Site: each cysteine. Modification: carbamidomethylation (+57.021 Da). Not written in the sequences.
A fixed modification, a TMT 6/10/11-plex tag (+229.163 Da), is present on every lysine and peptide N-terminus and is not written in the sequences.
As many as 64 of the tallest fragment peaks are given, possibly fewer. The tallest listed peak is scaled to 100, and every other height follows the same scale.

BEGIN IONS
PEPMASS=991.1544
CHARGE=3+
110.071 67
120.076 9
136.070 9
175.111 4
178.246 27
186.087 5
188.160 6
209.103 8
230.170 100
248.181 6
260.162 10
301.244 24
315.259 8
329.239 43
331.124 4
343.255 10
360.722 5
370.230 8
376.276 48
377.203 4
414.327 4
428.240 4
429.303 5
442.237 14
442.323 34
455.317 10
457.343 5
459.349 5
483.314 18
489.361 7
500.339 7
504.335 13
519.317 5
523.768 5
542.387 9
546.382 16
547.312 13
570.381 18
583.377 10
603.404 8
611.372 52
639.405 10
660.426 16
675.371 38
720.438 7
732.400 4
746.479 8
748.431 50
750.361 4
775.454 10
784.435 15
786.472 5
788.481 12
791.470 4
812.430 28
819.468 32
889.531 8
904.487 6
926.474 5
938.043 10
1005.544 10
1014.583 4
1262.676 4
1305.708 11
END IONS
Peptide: M(+15.99)GIQHAYSENADFSGLTEDNGLK
Certainty: very strong
Next best: n/a
Mods: oxidation on M1
Share of listed intensity explained: 59%
Cleavages seen: 14 of 22
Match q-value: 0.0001
Order not shown by the fragments: G2-I3, S8-F13, S14-L16
What each peak is: immonium H (110.071); intact tag (230.170); internal SEN (331.124); b2-CH4SO (370.230); y1 (376.276); b1 (377.203); b6++ (442.237); b3-CH4SO (483.314); y2 (489.361); a3 (519.317); b7++ (523.768); y3 (546.382); b3 (547.312); b4-CH4SO (611.372); y4 (660.426); b4 (675.371); b5-CH4SO (748.431); y5 (775.454); a5 (784.435); b5 (812.430); b6-CH4SO (819.468); y6 (904.487); y7 (1005.544); y10 (1262.676)

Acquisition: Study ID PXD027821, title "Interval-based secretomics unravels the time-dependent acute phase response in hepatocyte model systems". The sample analysed here came from Homo sapiens. The sample: material: secretome (cell culture supernatant). Digestion of the proteins employed trypsin. The mass spectrometer used for acquisition was Q Exactive.